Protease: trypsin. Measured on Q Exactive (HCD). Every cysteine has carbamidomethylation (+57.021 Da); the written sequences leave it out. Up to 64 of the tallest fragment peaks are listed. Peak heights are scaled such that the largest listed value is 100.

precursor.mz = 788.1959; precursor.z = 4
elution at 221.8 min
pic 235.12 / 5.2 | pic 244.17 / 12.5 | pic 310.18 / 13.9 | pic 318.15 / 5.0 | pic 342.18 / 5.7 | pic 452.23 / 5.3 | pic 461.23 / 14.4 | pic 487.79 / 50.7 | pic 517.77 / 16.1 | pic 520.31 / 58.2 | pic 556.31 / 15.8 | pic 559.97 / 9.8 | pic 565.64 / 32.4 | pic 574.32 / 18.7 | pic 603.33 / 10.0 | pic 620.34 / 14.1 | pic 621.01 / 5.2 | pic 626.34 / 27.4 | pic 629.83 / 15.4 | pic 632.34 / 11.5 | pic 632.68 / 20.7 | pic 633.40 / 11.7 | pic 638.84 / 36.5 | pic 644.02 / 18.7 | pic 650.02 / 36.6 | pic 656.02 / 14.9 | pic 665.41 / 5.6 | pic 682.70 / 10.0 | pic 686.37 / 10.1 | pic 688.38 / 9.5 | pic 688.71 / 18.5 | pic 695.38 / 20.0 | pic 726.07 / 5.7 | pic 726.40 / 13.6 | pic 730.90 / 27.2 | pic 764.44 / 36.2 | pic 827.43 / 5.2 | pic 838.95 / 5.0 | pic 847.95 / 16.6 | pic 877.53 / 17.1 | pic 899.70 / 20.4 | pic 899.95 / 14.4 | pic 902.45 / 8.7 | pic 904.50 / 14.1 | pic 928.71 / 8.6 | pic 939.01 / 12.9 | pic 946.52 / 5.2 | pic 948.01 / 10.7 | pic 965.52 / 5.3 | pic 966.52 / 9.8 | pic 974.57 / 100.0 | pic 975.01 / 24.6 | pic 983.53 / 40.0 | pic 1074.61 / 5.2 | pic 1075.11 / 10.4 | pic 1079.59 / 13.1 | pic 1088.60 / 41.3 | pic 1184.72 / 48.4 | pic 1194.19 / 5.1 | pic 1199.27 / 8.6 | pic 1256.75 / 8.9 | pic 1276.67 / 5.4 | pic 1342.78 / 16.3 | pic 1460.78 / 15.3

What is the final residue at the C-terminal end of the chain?
K, that is, lysine.

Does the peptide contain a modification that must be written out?
No, none.

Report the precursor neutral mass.
3148.754 Da [(m/z − 1.00728) × 4].

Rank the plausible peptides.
{"EALHERANLLEIAPHLSAPLPIMLPLYK": "near certain, 99%"}

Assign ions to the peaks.
310.18 y2+, 520.31 y4+, 633.40 y5+, 764.44 y6+, 877.53 y7+, 974.57 y8+, 487.79 y8++, 1184.72 y10+, 1342.78 y12+, 461.23 b8++, 517.77 b9++, 574.32 b10++, 1276.67 b11+, 638.84 b11++, 695.38 b12++, 1460.78 b13+, 730.90 b13++, 847.95 b15++, 565.64 b15+++, 904.50 b16++, 603.33 b16+++, 948.01 b17++, 632.34 b17+++, 983.53 b18++, 656.02 b18+++, 688.38 b19+++, 1088.60 b20++, 726.07 b20+++, 452.23 b8-H2O++, 629.83 b11-H2O++, 686.37 b12-H2O++, 838.95 b15-H2O++, 939.01 b17-H2O++, 975.01 b18-NH3++, 1079.59 b20-H2O++, 235.12 internal-PH, 342.18 internal-PIM, 665.41 internal-PLPIML, 632.68 b17+++ iso1, 688.71 b19+++ iso1, 726.40 b20+++ iso1